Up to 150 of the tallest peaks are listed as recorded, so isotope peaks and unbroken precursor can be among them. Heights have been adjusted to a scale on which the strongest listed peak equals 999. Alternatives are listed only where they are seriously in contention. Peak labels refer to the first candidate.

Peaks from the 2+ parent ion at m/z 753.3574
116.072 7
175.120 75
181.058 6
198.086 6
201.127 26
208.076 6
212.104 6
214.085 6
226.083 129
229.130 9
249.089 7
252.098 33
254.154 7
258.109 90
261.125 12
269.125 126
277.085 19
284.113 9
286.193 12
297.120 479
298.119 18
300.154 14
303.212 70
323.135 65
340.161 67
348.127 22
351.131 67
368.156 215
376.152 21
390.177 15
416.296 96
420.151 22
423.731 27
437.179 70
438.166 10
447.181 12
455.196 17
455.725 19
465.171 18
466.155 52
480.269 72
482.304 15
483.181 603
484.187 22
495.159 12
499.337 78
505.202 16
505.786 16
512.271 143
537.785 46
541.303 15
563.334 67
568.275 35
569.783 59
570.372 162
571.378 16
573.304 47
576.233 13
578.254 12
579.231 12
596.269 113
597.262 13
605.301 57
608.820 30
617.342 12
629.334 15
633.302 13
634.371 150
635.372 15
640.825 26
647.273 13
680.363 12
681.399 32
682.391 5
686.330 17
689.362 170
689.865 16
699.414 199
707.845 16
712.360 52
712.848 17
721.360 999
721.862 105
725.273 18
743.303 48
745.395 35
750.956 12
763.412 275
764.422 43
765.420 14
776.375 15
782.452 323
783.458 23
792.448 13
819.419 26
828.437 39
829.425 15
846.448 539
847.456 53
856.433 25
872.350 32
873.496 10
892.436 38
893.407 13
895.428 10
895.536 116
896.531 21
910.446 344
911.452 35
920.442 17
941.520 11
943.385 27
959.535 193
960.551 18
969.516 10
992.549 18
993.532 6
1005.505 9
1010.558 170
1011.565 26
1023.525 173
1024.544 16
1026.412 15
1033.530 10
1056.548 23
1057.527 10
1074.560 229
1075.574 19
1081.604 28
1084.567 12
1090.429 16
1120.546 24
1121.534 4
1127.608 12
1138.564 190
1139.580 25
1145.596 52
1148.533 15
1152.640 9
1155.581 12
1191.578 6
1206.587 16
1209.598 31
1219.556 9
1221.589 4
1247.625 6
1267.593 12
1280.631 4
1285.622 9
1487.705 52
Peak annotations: y(1) 175.120 | a(2) 198.086 | b(2)-H2O 208.076 | b(2) 226.083 | internal M[Oxidation]E-CO 249.089 | internal AAD 258.109 | internal IM[Oxidation] 261.125 | a(3) 269.125 | internal M[Oxidation]E 277.085 | y(2)-NH3 286.193 | b(3) 297.120 | internal ADI 300.154 | y(2) 303.212 | a(4) 340.161 | b(4)-NH3 351.131 | b(4) 368.156 | internal DIM[Oxidation] 376.152 | y(3) 416.296 | y(7)-CH4SO 2+ 423.731 | y(7) 2+ 455.725 | b(5)-H2O 465.171 | b(5)-NH3 466.155 | y(8)-CH4SO 2+ 480.269 | b(5) 483.181 | b(5) isotope 484.187 | internal M[Oxidation]EAM[Oxidation] 495.159 | y(4)-CH4SO 499.337 | y(8) 2+ 512.271 | y(9)-CH4SO 2+ 537.785 | y(4) 563.334 | a(6) 568.275 | y(9) 2+ 569.783 | y(5)-CH4SO 570.372 | y(5)-CH4SO isotope 571.378 | y(10)-CH4SO 2+ 573.304 | b(6)-H2O 578.254 | b(6)-NH3 579.231 | b(6) 596.269 | y(10) 2+ 605.301 | y(11)-CH4SO 2+ 608.820 | y(5)-NH3 617.342 | y(5) 634.371 | y(5) isotope 635.372 | y(11) 2+ 640.825 | y(6)-CH4SO 699.414 | p-CH4SO 2+ 721.360 | p-CH4SO 2+ isotope 721.862 | b(7) 743.303 | y(6)-H2O 745.395 | y(6) 763.412 | y(6) isotope 764.422 | y(6) 2nd isotope 765.420 | y(7)-CH4SO 846.448 | y(7)-CH4SO isotope 847.456 | b(8) 872.350 | y(7)-H2O 892.436 | y(7) 910.446 | y(7) isotope 911.452 | b(9) 943.385 | y(8)-CH4SO 959.535 | y(8) 1023.525 | y(9)-CH4SO 1074.560 | b(10) 1090.429 | y(9)-H2O 1120.546 | y(9)-NH3 1121.534 | y(9) 1138.564 | y(10)-CH4SO 1145.596 | y(10)-H2O 1191.578 | y(10) 1209.598 | b(12)-CH4SO 1267.593 | y(11) 1280.631
Best candidate: [Gln->pyro-Glu]-QNAADIM[Oxidation]EAM[Oxidation]LKR
Posterior probability: 99%
Lower-ranked matches: none close
Elemental formula: C61H104N18O22S2; Mass error: -0.8 ppm; Intensity explained: 77%; From protein: A-kinase anchoring protein 4 (AKAP4, A0A286ZWH7); Position in protein: 423-435; Taxon: Sus scrofa; Observed mass: 1504.700 Da; Order not fixed by the main ion series: Q1-N2

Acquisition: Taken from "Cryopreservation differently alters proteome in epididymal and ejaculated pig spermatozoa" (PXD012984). Species sampled: Sus scrofa domesticus. Recorded for this sample: material: spermatozoa. The proteins underwent trypsin digestion. The mass spectrometer used for acquisition was TripleTOF 5600.